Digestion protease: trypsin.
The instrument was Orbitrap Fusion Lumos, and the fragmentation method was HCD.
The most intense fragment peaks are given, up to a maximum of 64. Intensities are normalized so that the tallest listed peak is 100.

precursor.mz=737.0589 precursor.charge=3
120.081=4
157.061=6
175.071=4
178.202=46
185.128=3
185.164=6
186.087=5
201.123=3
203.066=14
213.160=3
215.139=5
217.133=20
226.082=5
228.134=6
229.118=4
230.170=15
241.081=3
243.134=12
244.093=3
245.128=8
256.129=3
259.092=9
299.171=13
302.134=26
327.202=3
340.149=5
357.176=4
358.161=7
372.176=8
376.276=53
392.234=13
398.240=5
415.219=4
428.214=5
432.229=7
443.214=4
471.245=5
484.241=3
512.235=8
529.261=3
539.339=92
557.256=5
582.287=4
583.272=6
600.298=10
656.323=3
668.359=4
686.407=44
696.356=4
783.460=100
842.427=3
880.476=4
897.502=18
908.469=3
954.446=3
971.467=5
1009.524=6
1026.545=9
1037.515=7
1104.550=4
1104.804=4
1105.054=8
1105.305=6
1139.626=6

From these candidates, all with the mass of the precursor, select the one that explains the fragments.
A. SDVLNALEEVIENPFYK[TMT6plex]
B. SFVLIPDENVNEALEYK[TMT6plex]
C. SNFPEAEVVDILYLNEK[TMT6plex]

The answer is SDVLNALEEVIENPFYK[TMT6plex], option A. How many b and y ions match? 15 for A, 2 for B and 1 for C.

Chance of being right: 99%
Ion assignments:
376.276 y(1)
539.339 y(2)
686.407 y(3)
783.460 y(4)
392.234 y(4)^2
897.502 y(5)
1026.545 y(6)
1139.626 y(7)
203.066 b(2)
302.134 b(3)
415.219 b(4)
529.261 b(5)
600.298 b(6)
842.427 b(8)
971.467 b(9)
880.476 y(5)-17
1009.524 y(6)-17
512.235 b(5)-17
582.287 b(6)-18
583.272 b(6)-17
696.356 b(7)-17
954.446 b(9)-17
175.071 a(2)
185.128 int. AL
185.164 int. VL-28
186.087 int. NA
201.123 int. EV-28
213.160 int. VL
215.139 int. LE-28
217.133 int. PF-28
226.082 int. EN-18
228.134 int. LN
229.118 int. EV
241.081 int. EE-18
243.134 int. LE
244.093 int. EN
245.128 int. PF
259.092 int. EE
299.171 int. LNA
327.202 int. VLN
340.149 int. EEV-18
357.176 int. IEN
358.161 int. EEV
372.176 int. LEE
398.240 int. VLNA
428.214 int. NALE
443.214 int. ALEE
471.245 int. LEEV
120.081 immonium F
230.170 tag ion